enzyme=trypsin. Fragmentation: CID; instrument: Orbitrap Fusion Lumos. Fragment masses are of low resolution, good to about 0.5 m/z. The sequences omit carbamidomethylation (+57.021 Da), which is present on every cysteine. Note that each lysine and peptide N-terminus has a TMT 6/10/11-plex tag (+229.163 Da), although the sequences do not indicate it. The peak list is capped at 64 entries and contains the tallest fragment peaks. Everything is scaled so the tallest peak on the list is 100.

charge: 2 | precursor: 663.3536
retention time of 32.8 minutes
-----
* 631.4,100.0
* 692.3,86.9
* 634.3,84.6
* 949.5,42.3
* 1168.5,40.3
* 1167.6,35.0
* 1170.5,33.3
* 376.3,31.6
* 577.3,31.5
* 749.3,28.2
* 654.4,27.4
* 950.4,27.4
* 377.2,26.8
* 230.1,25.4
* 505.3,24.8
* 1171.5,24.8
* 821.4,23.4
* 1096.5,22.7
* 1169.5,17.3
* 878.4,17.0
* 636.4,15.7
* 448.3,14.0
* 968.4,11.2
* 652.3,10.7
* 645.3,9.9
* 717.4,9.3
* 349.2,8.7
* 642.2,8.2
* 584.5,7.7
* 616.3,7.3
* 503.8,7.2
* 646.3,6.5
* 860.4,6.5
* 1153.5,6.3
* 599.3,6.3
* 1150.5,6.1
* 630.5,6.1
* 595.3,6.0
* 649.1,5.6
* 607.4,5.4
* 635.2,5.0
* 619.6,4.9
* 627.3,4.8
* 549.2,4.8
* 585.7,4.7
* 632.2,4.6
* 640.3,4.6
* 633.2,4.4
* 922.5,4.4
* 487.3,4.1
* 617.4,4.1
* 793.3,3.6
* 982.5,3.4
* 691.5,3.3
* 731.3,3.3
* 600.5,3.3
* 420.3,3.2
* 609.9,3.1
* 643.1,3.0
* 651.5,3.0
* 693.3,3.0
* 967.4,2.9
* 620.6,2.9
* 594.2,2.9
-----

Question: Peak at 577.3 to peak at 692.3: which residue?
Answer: The gap amounts to 115.0; the matching residue is aspartate (D) at residue mass 115.0.

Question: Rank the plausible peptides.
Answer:
- FAEDEEK	almost certain, 99%

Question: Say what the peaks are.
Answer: a_1 (349.2), y_1 (376.3), b_1 (377.2), a_2 (420.3), b_2 (448.3), y_2-H2O (487.3), y_2 (505.3), b_3 (577.3), y_3-H2O (616.3), y_3 (634.3), y_3 iso1 (635.2), parent-H2O^2 (654.4), b_4 (692.3), b_4 iso1 (693.3), y_4-H2O (731.3), y_4 (749.3), b_5 (821.4), y_5-H2O (860.4), y_5 (878.4), a_6 (922.5), y_6 (949.5)

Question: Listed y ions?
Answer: y1, y2, y3, y4, y5 and y6.